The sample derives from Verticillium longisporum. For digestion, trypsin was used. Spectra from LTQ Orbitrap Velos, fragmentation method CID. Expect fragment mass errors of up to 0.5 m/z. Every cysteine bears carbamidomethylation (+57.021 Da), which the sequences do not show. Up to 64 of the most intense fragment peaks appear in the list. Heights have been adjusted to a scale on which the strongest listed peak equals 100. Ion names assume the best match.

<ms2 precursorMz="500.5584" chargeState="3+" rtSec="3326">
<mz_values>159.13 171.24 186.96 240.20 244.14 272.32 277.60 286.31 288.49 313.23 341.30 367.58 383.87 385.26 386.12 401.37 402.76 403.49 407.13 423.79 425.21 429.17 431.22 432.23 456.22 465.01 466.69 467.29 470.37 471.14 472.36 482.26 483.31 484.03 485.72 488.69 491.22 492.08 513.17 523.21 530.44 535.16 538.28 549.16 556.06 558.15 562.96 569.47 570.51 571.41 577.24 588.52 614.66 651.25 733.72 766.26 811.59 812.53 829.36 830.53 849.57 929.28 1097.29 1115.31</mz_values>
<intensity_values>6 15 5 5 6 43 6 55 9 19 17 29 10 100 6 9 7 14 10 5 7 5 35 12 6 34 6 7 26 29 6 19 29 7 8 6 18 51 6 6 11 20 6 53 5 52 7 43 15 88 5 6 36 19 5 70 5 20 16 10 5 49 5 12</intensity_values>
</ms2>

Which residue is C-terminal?
Arginine, written R.

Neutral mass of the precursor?
Using (m/z − 1.00728) × 3, the mass is 1498.653 Da.

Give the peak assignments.
272.32 y2, 385.26 y3, 571.41 y4, 286.31 y4^2, 367.58 y5^2, 849.57 y6, 425.21 y6^2, 482.26 y7^2, 538.28 b4, 651.25 b5, 766.26 b6, 383.87 b6^2, 929.28 b7, 465.01 b7^2, 1115.31 b8, 558.15 b8^2, 614.66 b9^2, 530.44 y8-H2O^2, 456.22 b7-H2O^2, 549.16 b8-H2O^2, 159.13 immonium W, 386.12 y3 M+1

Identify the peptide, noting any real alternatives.
FCDDIDYWLPR (99%)

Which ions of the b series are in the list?
b4, b5, b6, b7, b8 and b9.

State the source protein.
galacturonan 1,4-alpha-galacturonidase (BN1723_002575, A0A0G4LBI0), residues 220 to 230; the same sequence is also encoded elsewhere (other genes: 4).